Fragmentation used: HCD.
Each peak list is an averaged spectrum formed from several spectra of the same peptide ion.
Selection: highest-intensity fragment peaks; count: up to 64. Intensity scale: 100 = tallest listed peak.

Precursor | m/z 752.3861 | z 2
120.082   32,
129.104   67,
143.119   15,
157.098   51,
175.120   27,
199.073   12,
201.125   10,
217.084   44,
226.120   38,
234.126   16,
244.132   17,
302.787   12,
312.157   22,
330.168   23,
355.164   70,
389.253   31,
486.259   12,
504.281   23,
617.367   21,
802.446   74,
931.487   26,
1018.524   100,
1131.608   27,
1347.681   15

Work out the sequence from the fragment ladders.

The precursor at m/z 752.3861, charge 2+, has a neutral mass of 1502.758 Da.

Reading from the C-terminal end, the y series starts at water plus a proton (19.018):
y1 175.120: +156.102 = R
y3 389.253: +214.133 = a gap that may be L/I + T (this step gives no order)
y4 504.281: +115.028 = D
y5 617.367: +113.086 = L/I
y7 802.446: +185.079 = a gap that may be A + N, or G + Q (this step gives no order)
y8 931.487: +129.041 = E
y9 1018.524: +87.037 = S
y10 1131.608: +113.084 = L/I
y12 1347.681: +216.073 = a gap that may be D + T, or E + S (this step gives no order)
From: last y ion; to: whole peptide (MH+); difference: 156.08 = a gap that may be R, or G + V (this step gives no order)

For the b series, read from the N-terminus and start from a proton (1.007):
b ion 157.098: +156.091 = a gap that may be R, or G + V (this step gives no order)
b ion 244.132: +87.034 = S
b ion 486.259: +242.127 = a gap that may be E + L/I, or K + N (this step gives no order)

From b 244.132, y 1131.608 and the neutral mass: 129.03 = E

Putting the steps together: [156.091]SELSE[185.079]LD[214.133]R. This is not a full sequence. Mass does not tell L from I, so L stands for either.

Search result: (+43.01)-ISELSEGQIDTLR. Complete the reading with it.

156.091 Da is (+43.01)-I, whose residues add up to 156.090.
185.079 Da is GQ, whose residues add up to 185.080.
214.133 Da is TL, whose residues add up to 214.132.
Peptide mass: 1502.758 Da (calculated).

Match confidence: 0.99
Assignments: y9 = 1018.524, y7 = 802.446, b3-H2O = 355.164, a1 = 129.104, b1 = 157.098, SE internal = 217.084, b2-H2O = 226.120, y3 = 389.253, y10 = 1131.608, y1 = 175.120, y8 = 931.487, y4 = 504.281, SEL internal = 330.168, SEL-H2O internal = 312.157, y5 = 617.367, b2 = 244.132, y12 = 1347.681, b4 = 486.259, SE-H2O internal = 199.073, LS internal = 201.125